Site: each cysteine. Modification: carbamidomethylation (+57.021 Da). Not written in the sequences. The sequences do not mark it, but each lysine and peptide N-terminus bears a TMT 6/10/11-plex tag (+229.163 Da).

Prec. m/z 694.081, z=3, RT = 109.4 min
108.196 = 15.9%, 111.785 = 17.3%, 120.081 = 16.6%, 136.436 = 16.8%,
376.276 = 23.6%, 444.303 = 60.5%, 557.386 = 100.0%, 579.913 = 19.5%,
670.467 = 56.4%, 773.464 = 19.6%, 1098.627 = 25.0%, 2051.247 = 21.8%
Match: TLLIPSQPIDLQFIPR (fairly confident)
Share of listed intensity explained: 71%; Backbone bonds with an ion: 5 of 15; From protein: Sterol 26-hydroxylase, mitochondrial (cyp27a2, A0AC58JTG1); Protein positions: 557-572; Precursor neutral mass: 2079.221 Da
Fragment assignments:
120.081 → immonium F
444.303 → b2
557.386 → b3
670.467 → b4
773.464 → y6
1098.627 → y9

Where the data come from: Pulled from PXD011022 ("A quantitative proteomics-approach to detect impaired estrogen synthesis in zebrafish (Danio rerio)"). Species: Danio rerio. Conditions of this sample: material: testis; time: 21 days exposure. Protein digestion was performed with trypsin. Data acquired on Q Exactive.